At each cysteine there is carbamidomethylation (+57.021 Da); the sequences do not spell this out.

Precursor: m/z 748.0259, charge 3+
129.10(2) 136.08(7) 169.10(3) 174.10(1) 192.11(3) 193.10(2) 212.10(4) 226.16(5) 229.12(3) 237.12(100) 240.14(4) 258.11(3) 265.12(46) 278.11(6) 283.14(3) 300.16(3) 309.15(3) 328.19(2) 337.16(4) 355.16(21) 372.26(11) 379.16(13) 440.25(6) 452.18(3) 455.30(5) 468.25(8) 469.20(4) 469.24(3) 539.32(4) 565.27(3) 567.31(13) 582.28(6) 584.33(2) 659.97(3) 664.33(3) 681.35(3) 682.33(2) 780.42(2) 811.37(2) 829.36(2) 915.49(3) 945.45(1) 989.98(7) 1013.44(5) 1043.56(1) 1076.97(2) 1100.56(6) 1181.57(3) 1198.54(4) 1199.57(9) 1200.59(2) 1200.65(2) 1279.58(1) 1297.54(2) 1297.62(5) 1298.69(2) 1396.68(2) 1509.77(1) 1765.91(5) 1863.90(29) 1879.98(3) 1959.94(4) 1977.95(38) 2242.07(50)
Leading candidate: TYNPAADLVVGQTTEET[+79.9663]PKK (prob. 98%)
Modifications: phosphorylation on T17; Calculated monoisotopic mass: 2241.0566 Da; Precursor error: -0.3 ppm; Bond coverage: 9 of 19; Precursor neutral mass: 2241.056 Da
Interpreted peaks:
129.10: y1-H2O
136.08: Y immonium
169.10: internal-PA
212.10: internal-NP
226.16: internal-PK
237.12: a2
240.14: internal-PAA
265.12: b2
278.11: internal-YN
283.14: internal-NPA
300.16: internal-ADL
328.19: internal-DLV
355.16: internal-PAAD
372.26: y3
379.16: b3
455.30: y4-H3PO4
468.25: internal-PAADL
584.33: y5-H3PO4
811.37: y6
829.36: b8-NH3
915.49: y8-H3PO4
1013.44: y8
1100.56: y10-H3PO4
1198.54: y10
1279.58: y11-H2O
1297.62: y11
1298.69: y12-H3PO4
1396.68: y12
1509.77: y13
1765.91: y17-H3PO4
1863.90: y17
1879.98: y18-H3PO4
1959.94: y18-H2O
1977.95: y18
2242.07: parent

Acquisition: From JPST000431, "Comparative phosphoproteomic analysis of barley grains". Cleaved with trypsin. Acquisition was done on TripleTOF 5600.